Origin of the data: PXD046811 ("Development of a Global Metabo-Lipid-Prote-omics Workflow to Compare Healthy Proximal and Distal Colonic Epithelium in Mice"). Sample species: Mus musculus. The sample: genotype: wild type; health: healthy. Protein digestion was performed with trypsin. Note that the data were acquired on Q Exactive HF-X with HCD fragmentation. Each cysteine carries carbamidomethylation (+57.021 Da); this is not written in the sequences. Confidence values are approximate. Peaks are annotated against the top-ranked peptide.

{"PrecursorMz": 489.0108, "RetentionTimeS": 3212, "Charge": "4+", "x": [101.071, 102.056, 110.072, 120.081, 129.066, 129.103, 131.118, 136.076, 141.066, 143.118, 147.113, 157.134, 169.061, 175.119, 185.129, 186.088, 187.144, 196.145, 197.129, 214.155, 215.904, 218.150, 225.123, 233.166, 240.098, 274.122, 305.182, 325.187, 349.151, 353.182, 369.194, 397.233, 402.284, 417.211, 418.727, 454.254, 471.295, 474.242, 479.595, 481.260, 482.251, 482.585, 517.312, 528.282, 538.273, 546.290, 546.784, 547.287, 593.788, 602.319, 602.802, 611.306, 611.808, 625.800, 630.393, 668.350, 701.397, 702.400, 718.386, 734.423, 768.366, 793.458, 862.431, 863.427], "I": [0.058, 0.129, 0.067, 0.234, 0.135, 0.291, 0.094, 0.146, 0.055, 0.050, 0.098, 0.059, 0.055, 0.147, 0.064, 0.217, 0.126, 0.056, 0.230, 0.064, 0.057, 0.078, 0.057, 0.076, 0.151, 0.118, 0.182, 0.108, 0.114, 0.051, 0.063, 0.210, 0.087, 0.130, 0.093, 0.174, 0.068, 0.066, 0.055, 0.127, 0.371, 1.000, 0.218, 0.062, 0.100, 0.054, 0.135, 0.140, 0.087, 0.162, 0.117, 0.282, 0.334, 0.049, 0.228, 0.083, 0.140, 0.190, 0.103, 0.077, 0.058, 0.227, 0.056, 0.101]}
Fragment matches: imm(Q) (101.071), a1+ (102.056), imm(H) (110.072), imm(F) (120.081), y1-H2O+ (129.103), y1+ (147.113), b2-H2O+ (240.098), b3-H2O+ (353.182), b14+++ (528.282), y13++ (718.386)
Best hit: EQLFAVNHDKLTSVSHK
Certainty: toss-up
Close rivals: none close
Precursor neutral mass: 1952.014 Da